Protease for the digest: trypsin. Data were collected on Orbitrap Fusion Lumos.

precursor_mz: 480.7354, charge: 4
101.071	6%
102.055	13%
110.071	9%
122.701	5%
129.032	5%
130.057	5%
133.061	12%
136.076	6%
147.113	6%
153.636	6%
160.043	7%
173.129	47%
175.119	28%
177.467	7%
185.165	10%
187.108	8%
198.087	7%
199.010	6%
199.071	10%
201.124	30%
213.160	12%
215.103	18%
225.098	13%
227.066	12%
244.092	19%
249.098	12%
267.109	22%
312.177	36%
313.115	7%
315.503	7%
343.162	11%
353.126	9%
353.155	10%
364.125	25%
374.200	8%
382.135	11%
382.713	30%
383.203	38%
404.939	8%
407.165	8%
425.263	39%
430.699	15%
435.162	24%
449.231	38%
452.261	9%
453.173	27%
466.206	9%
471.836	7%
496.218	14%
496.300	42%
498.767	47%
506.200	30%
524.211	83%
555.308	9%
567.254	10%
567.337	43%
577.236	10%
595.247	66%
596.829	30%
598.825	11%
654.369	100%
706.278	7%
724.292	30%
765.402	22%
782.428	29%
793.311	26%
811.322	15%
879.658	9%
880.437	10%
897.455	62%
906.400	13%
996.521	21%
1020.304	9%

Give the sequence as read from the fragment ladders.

The 4+ precursor at m/z 480.7354 corresponds to a neutral mass of 1918.912 Da.

y ions: C-terminus first, starting mass water plus a proton (19.018):
y1 175.119: +156.101 = R
y2 312.177: +137.058 = H
y3 425.263: +113.086 = L/I
y4 496.300: +71.037 = A
y5 567.337: +71.037 = A
y6 654.369: +87.032 = S
y7 782.428: +128.059 = Q
y8 897.455: +115.027 = D
y9 996.521: +99.066 = V
MH+ - last y ion: 923.40 = an unresolved gap

b-ion series, N-terminus onward, starting at 1.007 (a proton):
b2 267.109: +266.102 = a gap that fits E + H (order open)
b3 382.135: +115.026 = D
b4 453.173: +71.038 = A
b5 524.211: +71.038 = A
b6 595.247: +71.036 = A
b7 724.292: +129.045 = E
b8 811.322: +87.030 = S

From b 811.322, y 996.521 and the neutral mass: 113.08 = L/I

Reading, N- to C-terminus: [266.102 Da]DAAAESLVDQSAALHR (unresolved stretches are given as masses). Leu and Ile weigh the same, so both are written L.

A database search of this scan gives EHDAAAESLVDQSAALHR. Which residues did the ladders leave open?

EH weighs 266.102, for the gap of 266.102.
The whole peptide comes to 1918.913 Da, against 1918.912 measured.

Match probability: 99%
Fragment assignments:
y1	175.12
y2	312.18
y3	425.26
y4	496.30
y5	567.34
y6	654.37
y7	782.43
y8	897.46
y8 2+	449.23
y9	996.52
y9 2+	498.77
y10 2+	555.31
y11 2+	598.83
b2	267.11
b3	382.14
b4	453.17
b5	524.21
b6	595.25
b7	724.29
b8	811.32
y7-NH3	765.40
y7-H2O 2+	382.71
y7-NH3 2+	383.20
b2-H2O	249.10
b3-H2O	364.13
b4-H2O	435.16
b5-H2O	506.20
b6-H2O	577.24
b7-H2O	706.28
b8-H2O	793.31
b9-H2O	906.40
a1	102.06
a5	496.22
a6	567.25
int SL-CO	173.13
int LV-CO	185.17
int VD-CO	187.11
int SL	201.12
int LV	213.16
int VD	215.10
int DQ	244.09
int VDQ	343.16
immonium Q	101.07
immonium H	110.07